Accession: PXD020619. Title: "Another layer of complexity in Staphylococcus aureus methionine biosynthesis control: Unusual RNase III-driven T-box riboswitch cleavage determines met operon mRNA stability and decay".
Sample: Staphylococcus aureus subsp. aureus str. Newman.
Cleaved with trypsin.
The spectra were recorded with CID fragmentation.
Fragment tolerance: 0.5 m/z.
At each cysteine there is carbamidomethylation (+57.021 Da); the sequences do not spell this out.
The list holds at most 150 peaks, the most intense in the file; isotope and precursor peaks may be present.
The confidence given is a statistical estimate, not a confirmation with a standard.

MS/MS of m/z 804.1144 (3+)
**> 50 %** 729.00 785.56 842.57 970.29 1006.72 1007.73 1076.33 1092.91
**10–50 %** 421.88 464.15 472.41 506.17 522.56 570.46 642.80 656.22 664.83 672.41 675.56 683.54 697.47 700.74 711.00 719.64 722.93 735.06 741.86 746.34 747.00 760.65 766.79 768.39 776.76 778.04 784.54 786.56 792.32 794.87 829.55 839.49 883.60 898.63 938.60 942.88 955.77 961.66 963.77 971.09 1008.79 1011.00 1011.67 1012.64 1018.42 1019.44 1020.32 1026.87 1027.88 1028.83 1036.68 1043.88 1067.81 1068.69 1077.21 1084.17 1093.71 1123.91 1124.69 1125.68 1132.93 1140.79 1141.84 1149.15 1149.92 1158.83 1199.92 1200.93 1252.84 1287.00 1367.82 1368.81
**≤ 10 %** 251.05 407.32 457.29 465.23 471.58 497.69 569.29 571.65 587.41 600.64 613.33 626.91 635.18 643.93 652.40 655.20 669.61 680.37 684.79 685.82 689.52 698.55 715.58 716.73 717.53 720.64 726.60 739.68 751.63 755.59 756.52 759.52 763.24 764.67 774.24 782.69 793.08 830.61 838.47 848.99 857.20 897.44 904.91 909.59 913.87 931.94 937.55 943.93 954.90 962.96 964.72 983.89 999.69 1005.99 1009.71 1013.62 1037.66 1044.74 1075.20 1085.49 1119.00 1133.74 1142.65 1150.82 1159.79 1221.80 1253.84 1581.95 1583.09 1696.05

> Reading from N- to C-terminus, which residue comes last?
Lysine, i.e. K.

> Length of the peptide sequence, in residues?
Residues: 20.

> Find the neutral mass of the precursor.
The neutral mass is 2409.321 Da, from (m/z − 1.00728) × 3.

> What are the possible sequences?
* IIEENRQQIQDTLNKDIVIK: 99%

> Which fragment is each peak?
472.41 is y4 | 587.41 is y5 | 715.58 is y6 | 829.55 is y7 | 942.88 is y8 | 1043.88 is y9 | 522.56 is y9^2+ | 1158.83 is y10 | 1287.00 is y11 | 700.74 is y12^2+ | 764.67 is y13^2+ | 963.77 is y16^2+ | 1092.91 is y18^2+ | 729.00 is y18^3+ | 1149.15 is y19^2+ | 766.79 is y19^3+ | 883.60 is b7 | 1011.67 is b8 | 1124.69 is b9 | 1252.84 is b10 | 626.91 is b10^2+ | 1367.82 is b11 | 735.06 is b12^2+ | 1581.95 is b13 | 1696.05 is b14 | 970.29 is b16^2+ | 1026.87 is b17^2+ | 1076.33 is b18^2+ | 1132.93 is b19^2+ | 570.46 is y5-NH3 | 697.47 is y6-H2O | 675.56 is b11-H2O^2+ | 1123.91 is b19-H2O^2+ | 830.61 is y7 isotope | 943.93 is y8 isotope | 1012.64 is b8 isotope | 1044.74 is y9 isotope | 1125.68 is b9 isotope | 1159.79 is y10 isotope | 1253.84 is b10 isotope | 1368.81 is b11 isotope | 1583.09 is b13 isotope

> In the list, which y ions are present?
y4, y5, y6, y7, y8, y9, y10, y11, y12, y13, y16, y18 and y19.

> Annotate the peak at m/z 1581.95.
m/z 1581.95 is labelled b13, which refers to the first 13 residues (IIEENRQQIQDTL), charge 1+.